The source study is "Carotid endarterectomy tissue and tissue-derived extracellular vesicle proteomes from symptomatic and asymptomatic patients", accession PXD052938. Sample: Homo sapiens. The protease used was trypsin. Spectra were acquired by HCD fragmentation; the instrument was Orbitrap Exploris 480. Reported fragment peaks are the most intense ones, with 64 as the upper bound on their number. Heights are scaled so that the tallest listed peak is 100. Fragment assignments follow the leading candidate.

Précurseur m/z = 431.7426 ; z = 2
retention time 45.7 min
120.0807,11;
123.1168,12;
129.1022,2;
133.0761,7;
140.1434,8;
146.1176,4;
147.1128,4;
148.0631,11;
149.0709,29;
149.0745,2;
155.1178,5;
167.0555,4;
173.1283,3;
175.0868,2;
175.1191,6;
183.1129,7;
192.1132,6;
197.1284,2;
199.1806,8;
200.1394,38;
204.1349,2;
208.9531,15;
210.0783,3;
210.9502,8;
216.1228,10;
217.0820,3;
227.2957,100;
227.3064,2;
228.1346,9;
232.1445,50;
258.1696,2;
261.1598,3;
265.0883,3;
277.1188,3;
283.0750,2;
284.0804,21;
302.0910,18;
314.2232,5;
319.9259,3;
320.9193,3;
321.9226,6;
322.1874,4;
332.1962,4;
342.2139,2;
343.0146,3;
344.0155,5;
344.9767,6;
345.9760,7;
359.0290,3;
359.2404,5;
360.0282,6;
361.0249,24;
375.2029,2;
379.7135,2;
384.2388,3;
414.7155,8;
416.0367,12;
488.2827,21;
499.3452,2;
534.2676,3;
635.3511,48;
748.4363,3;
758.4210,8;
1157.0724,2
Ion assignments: 120.0807 = Imm-F, 175.1191 = y1, 200.1394 = a2, 228.1346 = b2, 342.2139 = y3-NH3, 359.2404 = y3, 375.2029 = b3, 488.2827 = y4, 635.3511 = y5, 748.4363 = y6
Putative IDs:
1) NLFELAR [65%]
Precursor neutral mass: 861.471 Da